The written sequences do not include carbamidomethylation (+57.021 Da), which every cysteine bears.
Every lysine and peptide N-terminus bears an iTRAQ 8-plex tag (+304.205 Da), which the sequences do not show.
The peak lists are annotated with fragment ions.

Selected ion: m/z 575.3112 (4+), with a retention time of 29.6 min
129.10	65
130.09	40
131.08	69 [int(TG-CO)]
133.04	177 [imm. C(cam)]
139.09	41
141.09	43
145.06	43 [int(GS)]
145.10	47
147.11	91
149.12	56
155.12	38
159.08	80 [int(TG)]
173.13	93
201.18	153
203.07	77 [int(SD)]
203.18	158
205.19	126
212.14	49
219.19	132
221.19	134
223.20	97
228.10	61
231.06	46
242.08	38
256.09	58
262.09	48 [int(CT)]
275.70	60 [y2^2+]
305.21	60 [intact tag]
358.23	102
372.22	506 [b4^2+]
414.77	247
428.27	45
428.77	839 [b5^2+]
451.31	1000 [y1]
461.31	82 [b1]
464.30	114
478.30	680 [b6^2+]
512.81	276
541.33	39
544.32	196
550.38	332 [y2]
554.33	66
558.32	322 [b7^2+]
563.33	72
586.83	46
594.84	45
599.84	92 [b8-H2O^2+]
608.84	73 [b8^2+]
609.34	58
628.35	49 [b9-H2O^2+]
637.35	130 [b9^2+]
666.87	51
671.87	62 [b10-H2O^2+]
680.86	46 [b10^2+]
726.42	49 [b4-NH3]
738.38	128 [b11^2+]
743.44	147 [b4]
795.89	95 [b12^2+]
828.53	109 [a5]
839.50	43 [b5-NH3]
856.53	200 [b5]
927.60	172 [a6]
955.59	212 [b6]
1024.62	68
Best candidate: RGPQLVCTGSDDGTVK
Estimated probability: 0.99
Molecular formula: C82[13C]14H164N28[15N]2O32S | Calculated mass: 2297.2259 Da | Mass error: -4.4 ppm | Explained intensity: 67% | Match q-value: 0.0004 | Residues the ladder does not order: G2-Q4, G13-T14

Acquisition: The sample was obtained from Capra hircus. Recorded for this sample: strain: Anhui white goat; material: ovary; itraq mix: prepubertal and pubertal ovaries. The proteins were cleaved with trypsin. The mass spectrometer was Q Exactive HF.